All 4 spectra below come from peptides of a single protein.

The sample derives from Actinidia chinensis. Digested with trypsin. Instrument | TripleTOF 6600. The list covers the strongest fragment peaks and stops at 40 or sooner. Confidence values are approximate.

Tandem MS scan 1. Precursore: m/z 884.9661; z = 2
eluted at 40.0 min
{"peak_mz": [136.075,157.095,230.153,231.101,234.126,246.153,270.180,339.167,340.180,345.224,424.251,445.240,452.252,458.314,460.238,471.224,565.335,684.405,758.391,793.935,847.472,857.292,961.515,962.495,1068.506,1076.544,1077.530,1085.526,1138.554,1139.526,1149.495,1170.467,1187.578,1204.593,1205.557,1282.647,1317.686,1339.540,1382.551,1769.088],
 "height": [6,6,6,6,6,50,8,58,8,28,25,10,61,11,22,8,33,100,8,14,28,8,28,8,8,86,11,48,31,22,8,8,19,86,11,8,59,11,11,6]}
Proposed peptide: [Gln->pyro-Glu]-QAVGLLQDNYPELVAR, probability 99%
Matched peaks: y2 +AR 246.153; y3 +V 345.224; y4 +L 458.314; y6 +PE 684.405; y7 +Y 847.472; y8 +N 961.515; y9 +D 1076.544; y10 +Q 1204.593; y11 +L 1317.686; y14^2+ +VGL 793.935; b4 339.167; b5 +L 452.252; b6 +L 565.335; b10 1085.526; y10-17 1187.578; b10-17 1068.506; int VGL 270.180; int LQDN 471.224; imm. Y 136.075

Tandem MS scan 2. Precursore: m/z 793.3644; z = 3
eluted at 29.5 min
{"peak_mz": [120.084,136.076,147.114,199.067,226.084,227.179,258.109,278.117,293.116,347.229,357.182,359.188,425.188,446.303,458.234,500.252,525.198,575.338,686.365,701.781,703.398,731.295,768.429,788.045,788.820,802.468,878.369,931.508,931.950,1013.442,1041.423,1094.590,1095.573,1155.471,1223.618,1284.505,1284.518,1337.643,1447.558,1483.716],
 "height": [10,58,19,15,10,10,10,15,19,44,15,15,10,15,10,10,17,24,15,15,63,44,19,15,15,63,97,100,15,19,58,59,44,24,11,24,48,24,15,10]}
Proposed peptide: RENDSEFYNEYEVQEVTVK, probability 99%
Matched peaks: y1 +K 147.114; y3 +TV 347.229; y4 +V 446.303; y5 +E 575.338; y6 +Q 703.398; y7 +V 802.468; y8 +E 931.508; y9 +Y 1094.590; y10 +E 1223.618; y11 +N 1337.643; b4^2+ 258.109; b6 +SE 731.295; b7 +F 878.369; b8 +Y 1041.423; b9 +N 1155.471; b10 +E 1284.518; b11 +Y 1447.558; b12^2+ +E 788.820; y6-17 686.365; y12-17 1483.716; b5-17^2+ 293.116; imm. Y 136.076

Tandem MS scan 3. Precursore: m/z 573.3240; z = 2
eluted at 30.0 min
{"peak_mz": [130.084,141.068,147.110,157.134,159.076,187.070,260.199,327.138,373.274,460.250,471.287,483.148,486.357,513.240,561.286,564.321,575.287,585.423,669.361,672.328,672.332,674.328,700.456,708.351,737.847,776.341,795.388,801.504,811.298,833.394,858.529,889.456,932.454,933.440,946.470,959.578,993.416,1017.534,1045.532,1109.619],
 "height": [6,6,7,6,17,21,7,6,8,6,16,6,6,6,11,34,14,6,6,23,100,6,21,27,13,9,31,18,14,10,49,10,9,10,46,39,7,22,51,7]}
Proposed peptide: GETGTDVILLK, probability 99%
Matched peaks: y1 +K 147.110; y2 +L 260.199; y3 +L 373.274; y4 +I 486.357; y5 +V 585.423; y6 +D 700.456; y7 +T 801.504; y8 +G 858.529; y9 +T 959.578; b2 +GE 187.070; y1-17 130.084; y9-18^2+ 471.287; a2 159.076; prec-18^2+ 564.321

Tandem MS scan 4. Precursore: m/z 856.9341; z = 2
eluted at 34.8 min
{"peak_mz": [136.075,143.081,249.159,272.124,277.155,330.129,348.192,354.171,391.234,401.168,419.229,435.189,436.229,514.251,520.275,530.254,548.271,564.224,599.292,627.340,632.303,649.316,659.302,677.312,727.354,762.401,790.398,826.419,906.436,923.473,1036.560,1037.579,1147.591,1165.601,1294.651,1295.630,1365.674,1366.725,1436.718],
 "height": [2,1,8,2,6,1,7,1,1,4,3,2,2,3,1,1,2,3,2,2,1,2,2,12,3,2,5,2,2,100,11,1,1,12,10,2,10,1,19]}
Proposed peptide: YIAAEEIPVQYGGFR, probability 99%
Matched peaks: y4 436.229; y5 +Y 599.292; y6 +Q 727.354; y7 +V 826.419; y8 +P 923.473; y9 +I 1036.560; y10 +E 1165.601; y11 +E 1294.651; y12 +A 1365.674; y13 +A 1436.718; b2 +YI 277.155; b3 +A 348.192; b4 +A 419.229; b5 +E 548.271; b6 +E 677.312; b7 +I 790.398; y10-18 1147.591; b6-18 659.302; a2 249.159; a4 391.234; a5 520.275; a6 649.316; a7 762.401; int AA 143.081; int AAE 272.124; int AEE 330.129; int AAEE 401.168; imm. Y 136.075

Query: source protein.
Patellin-4 like (CEY00_Acc18832, A0A2R6QBP7).

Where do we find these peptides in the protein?
GETGTDVILLK (236-246), QAVGLLQDNYPELVAR (377-392), YIAAEEIPVQYGGFR (436-450), RENDSEFYNEYEVQEVTVK (451-469).

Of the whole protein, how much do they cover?
The peptides cover 61 of the 565 residues, i.e. 11%.